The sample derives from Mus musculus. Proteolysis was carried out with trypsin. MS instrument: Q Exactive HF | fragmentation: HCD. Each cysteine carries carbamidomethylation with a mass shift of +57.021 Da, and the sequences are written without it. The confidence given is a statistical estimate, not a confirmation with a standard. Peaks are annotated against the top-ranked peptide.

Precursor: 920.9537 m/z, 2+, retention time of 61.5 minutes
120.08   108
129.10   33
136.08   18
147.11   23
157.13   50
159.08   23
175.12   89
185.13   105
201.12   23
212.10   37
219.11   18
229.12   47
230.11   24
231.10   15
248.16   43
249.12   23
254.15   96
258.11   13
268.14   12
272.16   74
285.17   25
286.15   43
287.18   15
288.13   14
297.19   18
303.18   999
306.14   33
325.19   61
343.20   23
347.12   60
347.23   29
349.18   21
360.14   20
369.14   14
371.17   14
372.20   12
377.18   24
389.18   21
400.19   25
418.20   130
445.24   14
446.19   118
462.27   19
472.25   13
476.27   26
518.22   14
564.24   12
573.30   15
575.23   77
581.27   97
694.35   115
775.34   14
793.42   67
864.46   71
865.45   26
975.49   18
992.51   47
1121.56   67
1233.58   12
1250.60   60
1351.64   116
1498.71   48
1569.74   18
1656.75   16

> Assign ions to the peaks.
m/z 175.12: y_1+
m/z 303.18: y_2+
m/z 418.20: y_3+
m/z 581.27: y_4+
m/z 694.35: y_5+
m/z 793.42: y_6+
m/z 864.46: y_7+
m/z 992.51: y_8+
m/z 1121.56: y_9+
m/z 1250.60: y_10+
m/z 1351.64: y_11+
m/z 1498.71: y_12+
m/z 1569.74: y_13+
m/z 185.13: b_2+
m/z 272.16: b_3+
m/z 343.20: b_4+
m/z 285.17: y_2-H2O+
m/z 286.15: y_2-NH3+
m/z 564.24: y_4-NH3+
m/z 975.49: y_8-NH3+
m/z 1233.58: y_10-NH3+
m/z 254.15: b_3-H2O+
m/z 325.19: b_4-H2O+
m/z 472.25: b_5-H2O+
m/z 573.30: b_6-H2O+
m/z 157.13: a_2+
m/z 159.08: internal AS
m/z 212.10: internal ASA-H2O
m/z 219.11: internal AF
m/z 230.11: internal ASA
m/z 231.10: internal TE
m/z 249.12: internal FT
m/z 258.11: internal EQ
m/z 288.13: internal SAF-H2O
m/z 306.14: internal SAF
m/z 377.18: internal ASAF
m/z 120.08: immonium F
m/z 136.08: immonium Y

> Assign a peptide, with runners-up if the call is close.
LASAFTEEQAVLYN[Deamidated]QR
Match confidence: very high, 99%

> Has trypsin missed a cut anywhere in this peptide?
No site was missed.

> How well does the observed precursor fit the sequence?
The theoretical value, m/z 920.9574, yields a relative error of -4.0 ppm.

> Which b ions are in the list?
b2, b3 and b4.